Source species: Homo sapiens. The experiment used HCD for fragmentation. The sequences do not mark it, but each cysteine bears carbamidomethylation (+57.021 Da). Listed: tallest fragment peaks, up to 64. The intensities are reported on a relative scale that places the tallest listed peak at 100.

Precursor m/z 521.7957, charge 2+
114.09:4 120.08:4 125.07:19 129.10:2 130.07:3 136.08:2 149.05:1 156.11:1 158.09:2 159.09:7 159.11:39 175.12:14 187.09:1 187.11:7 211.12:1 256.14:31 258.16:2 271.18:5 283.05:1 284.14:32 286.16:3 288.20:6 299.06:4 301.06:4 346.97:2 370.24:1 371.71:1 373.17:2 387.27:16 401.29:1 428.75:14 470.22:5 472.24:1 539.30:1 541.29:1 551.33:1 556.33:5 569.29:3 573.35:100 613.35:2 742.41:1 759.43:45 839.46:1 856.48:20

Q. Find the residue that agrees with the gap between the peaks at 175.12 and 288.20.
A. Delta = 113.08; match: leucine or isoleucine (L/I) (residue mass 113.08).

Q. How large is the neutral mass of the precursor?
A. With 1.00728 as the proton mass, (m/z − 1.00728) × 2 = 1041.577 Da.

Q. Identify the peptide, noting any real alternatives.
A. SVPWWVIR (very high, 99%)

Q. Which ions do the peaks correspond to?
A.
mz,ion
158.09,y1-NH3
159.09,imm W
159.11,a2
175.12,y1
187.11,b2
256.14,int PW-CO
258.16,int WV-CO
271.18,y2-NH3
284.14,int PW
286.16,int WV
288.20,y2
370.24,y3-NH3
371.71,y5-NH3++
373.17,int WW
387.27,y3
428.75,y6++
470.22,int PWW
472.24,int WWV
556.33,y4-NH3
569.29,int VPWW
573.35,y4
742.41,y5-NH3
759.43,y5
839.46,y6-NH3
856.48,y6

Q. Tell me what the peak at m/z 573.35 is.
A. At m/z 573.35 the ion is y4, which denotes the last 4 residues (WVIR), charge 1+.

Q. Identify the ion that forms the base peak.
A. m/z: 573.35 | Ion: y4 | Description: the last 4 residues (WVIR), charge 1+

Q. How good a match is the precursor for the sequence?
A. The m/z calculates to 521.7953, so the error is +0.8 ppm.